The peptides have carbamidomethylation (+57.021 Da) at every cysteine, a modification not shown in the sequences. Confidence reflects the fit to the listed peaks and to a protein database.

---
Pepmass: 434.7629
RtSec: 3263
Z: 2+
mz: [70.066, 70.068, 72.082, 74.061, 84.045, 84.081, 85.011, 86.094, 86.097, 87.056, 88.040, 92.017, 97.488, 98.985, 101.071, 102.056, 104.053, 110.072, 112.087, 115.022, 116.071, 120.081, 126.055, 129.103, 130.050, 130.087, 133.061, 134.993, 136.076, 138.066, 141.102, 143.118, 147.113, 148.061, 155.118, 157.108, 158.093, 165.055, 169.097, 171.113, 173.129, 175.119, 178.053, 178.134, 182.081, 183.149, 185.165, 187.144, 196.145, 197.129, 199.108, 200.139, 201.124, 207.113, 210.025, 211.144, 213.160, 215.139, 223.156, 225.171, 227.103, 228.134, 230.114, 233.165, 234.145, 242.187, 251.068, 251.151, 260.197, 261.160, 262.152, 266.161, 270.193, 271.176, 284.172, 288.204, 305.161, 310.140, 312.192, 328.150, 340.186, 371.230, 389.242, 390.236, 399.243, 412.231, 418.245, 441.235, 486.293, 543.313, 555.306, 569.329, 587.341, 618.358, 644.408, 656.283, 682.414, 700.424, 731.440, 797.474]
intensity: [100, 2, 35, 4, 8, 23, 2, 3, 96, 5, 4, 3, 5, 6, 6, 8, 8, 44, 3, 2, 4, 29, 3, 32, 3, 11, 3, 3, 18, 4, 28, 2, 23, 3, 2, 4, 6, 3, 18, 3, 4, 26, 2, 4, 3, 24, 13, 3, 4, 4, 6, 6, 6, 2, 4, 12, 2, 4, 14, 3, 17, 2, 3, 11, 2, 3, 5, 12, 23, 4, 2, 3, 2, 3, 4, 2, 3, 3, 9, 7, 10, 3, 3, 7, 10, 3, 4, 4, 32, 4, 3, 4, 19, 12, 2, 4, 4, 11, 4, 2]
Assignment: APLTPELK
Assignment confidence: confident, 99%
PTMs: none
Elemental formula: C40H69N9O12
Bond coverage: 7 of 7
Peptide ends: one end was not made by the enzyme
Ion assignments: 70.066: imm(P) | 74.061: imm(T) | 84.045: imm(E-18) | 84.081: imm(K-17) | 86.097: imm(L/I) | 102.056: imm(E) | 129.103: y1-18 | 130.087: y1-17 | 141.102: a2 | 147.113: y1 | 169.097: b2 | 171.113: internal-TP-28 | 183.149: internal-PL-28 | 187.144: internal-LT-28 | 197.129: internal-LT-18 | 199.108: internal-TP | 211.144: internal-PL | 215.139: internal-LT | 227.103: internal-PE | 242.187: y2-18 | 260.197: y2 | 310.140: internal-TPE-18 | 312.192: internal-PLT | 328.150: internal-TPE | 340.186: internal-PEL | 371.230: y3-18 | 389.242: y3 | 390.236: y7-18^2 | 399.243: y7^2 | 441.235: internal-LTPE | 486.293: y4 | 569.329: y5-18 | 587.341: y5 | 682.414: y6-18 | 700.424: y6 | 797.474: y7

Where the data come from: The proteins underwent trypsin digestion. Instrument: Q Exactive; fragmentation: HCD.